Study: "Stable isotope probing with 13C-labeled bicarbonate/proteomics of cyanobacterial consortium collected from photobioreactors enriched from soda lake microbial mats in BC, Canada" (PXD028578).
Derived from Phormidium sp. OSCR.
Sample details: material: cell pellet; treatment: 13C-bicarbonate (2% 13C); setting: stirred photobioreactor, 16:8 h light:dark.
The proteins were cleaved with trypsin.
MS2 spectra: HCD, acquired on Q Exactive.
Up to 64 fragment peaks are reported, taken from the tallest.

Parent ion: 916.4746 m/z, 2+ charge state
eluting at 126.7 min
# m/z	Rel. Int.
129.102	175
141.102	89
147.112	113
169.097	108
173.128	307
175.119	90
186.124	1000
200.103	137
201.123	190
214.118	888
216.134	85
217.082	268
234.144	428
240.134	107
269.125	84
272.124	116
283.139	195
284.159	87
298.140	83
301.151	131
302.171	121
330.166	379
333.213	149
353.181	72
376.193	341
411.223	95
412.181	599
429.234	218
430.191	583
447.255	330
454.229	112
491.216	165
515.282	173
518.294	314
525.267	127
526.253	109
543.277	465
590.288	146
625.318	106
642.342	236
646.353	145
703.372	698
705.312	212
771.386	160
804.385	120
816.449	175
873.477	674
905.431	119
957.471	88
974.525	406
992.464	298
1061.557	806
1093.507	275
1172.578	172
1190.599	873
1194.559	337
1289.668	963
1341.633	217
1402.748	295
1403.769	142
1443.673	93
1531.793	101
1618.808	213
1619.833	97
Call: NVSEIVESTGLGQANVSK
Reliability: 99%
Modified residues: none; Molecular formula: C76H130N22O30; Matched intensity: 74%; Bonds covered: 16 of 17; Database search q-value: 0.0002
Peaks accounted for:
129.102 y1-H2O
147.112 y1
186.124 a2
200.103 internal QA
214.118 b2
216.134 y2-H2O
217.082 internal SE
234.144 y2
283.139 b3-H2O
301.151 b3
330.166 internal SEI
333.213 y3
412.181 b4-H2O
429.234 internal VSEI
430.191 b4
447.255 y4
515.282 a5
518.294 y5
525.267 b5-H2O
526.253 b5-NH3
543.277 b5
625.318 b6-NH3
642.342 b6
646.353 y6
703.372 y7
771.386 b7
816.449 y8
873.477 y9
974.525 y10
1061.557 y11
1172.578 y12-H2O
1190.599 y12
1289.668 y13
1402.748 y14
1531.793 y15